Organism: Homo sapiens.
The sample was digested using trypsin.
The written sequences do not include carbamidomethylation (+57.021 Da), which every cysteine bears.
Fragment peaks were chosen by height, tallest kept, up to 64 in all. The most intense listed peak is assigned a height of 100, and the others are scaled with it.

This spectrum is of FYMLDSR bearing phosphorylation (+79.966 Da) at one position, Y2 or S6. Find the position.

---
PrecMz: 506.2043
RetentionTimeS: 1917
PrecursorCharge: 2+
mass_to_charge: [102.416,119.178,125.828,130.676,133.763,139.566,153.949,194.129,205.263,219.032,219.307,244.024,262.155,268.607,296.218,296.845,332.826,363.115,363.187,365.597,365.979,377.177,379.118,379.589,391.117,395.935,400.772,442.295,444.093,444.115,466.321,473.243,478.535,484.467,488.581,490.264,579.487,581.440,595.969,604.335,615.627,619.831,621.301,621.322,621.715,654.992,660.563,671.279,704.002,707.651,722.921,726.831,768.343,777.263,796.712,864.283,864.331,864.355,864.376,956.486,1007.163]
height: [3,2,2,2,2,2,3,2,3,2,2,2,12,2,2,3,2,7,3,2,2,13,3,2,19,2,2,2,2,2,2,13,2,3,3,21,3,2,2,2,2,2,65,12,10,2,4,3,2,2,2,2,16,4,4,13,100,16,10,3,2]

Localization to Y2 is in line with y3 at 377.177, y4 at 490.264 and y5 at 621.301; localization to S6 is not. The location is Y2: FY[Phospho]MLDSR.

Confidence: confident, 99%
Annotated peaks: y2 at 262.155 | a2 at 363.115 | y3 at 377.177 | y4-NH3 at 473.243 | y4 at 490.264 | y5 at 621.301 | y6 at 864.331